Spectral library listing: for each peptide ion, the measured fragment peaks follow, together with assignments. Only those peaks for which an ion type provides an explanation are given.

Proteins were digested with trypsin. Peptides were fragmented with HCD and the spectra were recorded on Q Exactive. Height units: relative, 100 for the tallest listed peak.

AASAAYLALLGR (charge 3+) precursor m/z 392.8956
'86.097','100' [Imm-L/I]
'115.087','20' [a2]
'131.082','6' [int(AS-CO)]
'136.076','35' [Imm-Y]
'143.081','13' [b2]
'157.133','11' [int(LA-CO)]
'158.093','4' [y1-NH3]
'159.076','18' [int(AS)]
'175.119','17' [y1]
'185.128','7' [int(LA)]
'207.113','6' [int(AY-CO)]
'212.103','6' [b3-H2O]
'215.114','6' [y2-NH3]
'230.113','19' [b3]
'232.140','26' [y2]
'235.107','8' [int(AY)]
'283.141','6' [b4-H2O]
'301.150','7' [b4]
'306.145','3' [int(AAY)]
'328.198','5' [y3-NH3]
'345.224','44' [y3]
'354.177','7' [b5-H2O]
'372.187','12' [b5]
'458.308','43' [y4]
'517.239','8' [b6-H2O]
'529.345','54' [y5]
'535.249','7' [b6]
'630.323','4' [b7-H2O]
'642.429','14' [y6]
'648.334','3' [b7]
'805.488','7' [y7]
'876.526','4' [y8]
Conf.: 0.99

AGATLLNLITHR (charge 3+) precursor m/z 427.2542
'101.071','55' [a2]
'110.072','23' [Imm-H]
'129.066','74' [b2]
'175.119','82' [y1]
'200.103','20' [b3]
'212.103','16' [int(GAT-H2O)]
'230.114','25' [int(GAT)]
'312.178','19' [y2]
'341.219','19' [int(LLN)]
'413.226','100' [y3]
'433.764','28' [y7^2+]
'490.311','14' [y8^2+]
'526.310','72' [y4]
'540.831','20' [y9^2+]
'604.859','17' [y11^2+]
'639.394','32' [y5]
'753.436','76' [y6]
'866.521','47' [y7]
Conf.: 0.99